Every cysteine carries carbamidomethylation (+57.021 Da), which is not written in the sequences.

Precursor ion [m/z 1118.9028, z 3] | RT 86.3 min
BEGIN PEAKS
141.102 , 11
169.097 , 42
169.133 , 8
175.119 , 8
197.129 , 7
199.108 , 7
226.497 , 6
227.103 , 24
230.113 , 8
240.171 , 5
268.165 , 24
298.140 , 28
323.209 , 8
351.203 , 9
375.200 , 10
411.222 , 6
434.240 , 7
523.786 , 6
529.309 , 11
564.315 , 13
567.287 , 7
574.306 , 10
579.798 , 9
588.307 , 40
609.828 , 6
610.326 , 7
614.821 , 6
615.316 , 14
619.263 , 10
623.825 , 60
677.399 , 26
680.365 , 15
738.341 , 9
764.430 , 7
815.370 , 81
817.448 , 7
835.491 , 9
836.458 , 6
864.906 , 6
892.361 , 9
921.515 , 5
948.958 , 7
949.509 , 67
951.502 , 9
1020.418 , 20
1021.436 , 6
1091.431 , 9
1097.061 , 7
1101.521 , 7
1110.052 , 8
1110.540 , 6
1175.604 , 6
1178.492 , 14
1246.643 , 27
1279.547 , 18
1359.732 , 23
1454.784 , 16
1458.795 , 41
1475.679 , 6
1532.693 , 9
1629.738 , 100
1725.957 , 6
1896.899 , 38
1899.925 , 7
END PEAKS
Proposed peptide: LAEHLISANPEALVPAVPGPVTSAGAGTDEDEAR
Confidence: 99%
Mods: none
Matched intensity: 85%
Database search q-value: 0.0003
Precursor neutral mass: 3353.687 Da
Residues whose order the peaks leave open: L1-L5, A8-N9, P15-A16, P20-V21, S23-A24, G25-A26, G27-D29, E30-D31, E32-A33
What each peak is: y17 at 1629.738, y17^2 at 815.370, b9 at 949.509, b12^2 at 623.825, int(PA) at 169.097, b14 at 1458.795, b11^2 at 588.307, y20 at 1896.899, int(PEA) at 298.140, b12 at 1246.643, b6 at 677.399, int(VPA) at 268.165, int(PE) at 227.103, b13 at 1359.732, y10 at 1020.418, y13 at 1279.547, b13^2 at 680.365, b12-NH3^2 at 615.316, y12 at 1178.492, b5 at 564.315, int(PA-CO) at 141.102, y5 at 619.263, y3 at 375.200, b11-NH3^2 at 579.798, y8 at 892.361, int(VPGP) at 351.203, y15^2 at 738.341, y16 at 1532.693, int(VP-CO) at 169.133, y1 at 175.119, int(AGT) at 230.113, y20^2 at 948.958, b7 at 764.430, int(PE-CO) at 199.108, int(VP) at 197.129, b8-H2O at 817.448, b17 at 1725.957, b12-H2O^2 at 614.821, y15 at 1475.679, b10^2 at 523.786, b11 at 1175.604, int(PEAL) at 411.222, y18^2 at 864.906, a9 at 921.515

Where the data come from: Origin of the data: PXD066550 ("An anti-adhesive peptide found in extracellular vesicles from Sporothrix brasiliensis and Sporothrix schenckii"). The sample was prepared from Sporothrix sp. Proteolysis: trypsin. Instrument: Orbitrap Exploris 480, HCD.